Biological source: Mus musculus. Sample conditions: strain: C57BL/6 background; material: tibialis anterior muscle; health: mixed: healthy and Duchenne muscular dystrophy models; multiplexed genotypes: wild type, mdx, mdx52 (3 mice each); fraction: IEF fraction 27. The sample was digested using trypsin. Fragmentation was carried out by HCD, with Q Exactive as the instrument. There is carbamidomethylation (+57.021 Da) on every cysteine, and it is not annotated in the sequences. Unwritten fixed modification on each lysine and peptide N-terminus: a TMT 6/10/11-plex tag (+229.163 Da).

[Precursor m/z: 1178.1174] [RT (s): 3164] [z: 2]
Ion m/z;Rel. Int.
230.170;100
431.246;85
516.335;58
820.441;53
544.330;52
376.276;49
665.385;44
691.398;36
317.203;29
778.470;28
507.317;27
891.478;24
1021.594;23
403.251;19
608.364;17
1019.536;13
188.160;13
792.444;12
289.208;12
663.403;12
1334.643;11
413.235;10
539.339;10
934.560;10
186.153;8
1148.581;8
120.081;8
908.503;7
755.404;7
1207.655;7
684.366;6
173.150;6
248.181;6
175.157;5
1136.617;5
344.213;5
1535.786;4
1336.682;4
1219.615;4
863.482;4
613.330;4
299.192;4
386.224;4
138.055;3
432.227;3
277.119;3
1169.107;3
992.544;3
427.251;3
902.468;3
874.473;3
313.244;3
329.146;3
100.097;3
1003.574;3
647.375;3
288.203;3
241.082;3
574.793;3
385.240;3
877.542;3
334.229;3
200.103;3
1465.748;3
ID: SNIFEAQEADSGVLGTMK 0.99
Formula: C96[13C]8H169N23[15N]2O34S | Theoretical neutral mass: 2354.2194 Da | Precursor mass error: +0.4 ppm | Share of listed intensity explained: 86% | Bond coverage: 17 of 17 | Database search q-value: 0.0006 | Protein match: EH domain-binding protein 1-like protein 1 (Ehbp1l1, Q99MS7) | Protein's organism: Mus musculus | Observed mass: 2354.220 Da | Residues the ladder does not order: none
Interpreted peaks:
m/z 230.170: tag ion
m/z 431.246: b2
m/z 516.335: a3
m/z 820.441: b5
m/z 544.330: b3
m/z 376.276: y1
m/z 665.385: y4
m/z 691.398: b4
m/z 317.203: b1
m/z 778.470: y5
m/z 507.317: y2
m/z 891.478: b6
m/z 1021.594: y8
m/z 403.251: a2
m/z 608.364: y3
m/z 1019.536: b7
m/z 792.444: a5
m/z 289.208: a1
m/z 663.403: a4
m/z 1334.643: b10
m/z 413.235: b2-18
m/z 934.560: y7
m/z 1148.581: b8
m/z 120.081: immonium F
m/z 1207.655: y10
m/z 1136.617: y9
m/z 1535.786: y13
m/z 1219.615: b9
m/z 863.482: a6
m/z 277.119: int FE
m/z 1169.107: p-18^2
m/z 329.146: int EAQ
m/z 1003.574: y8-18
m/z 647.375: y4-18
m/z 877.542: y6
m/z 200.103: int AQ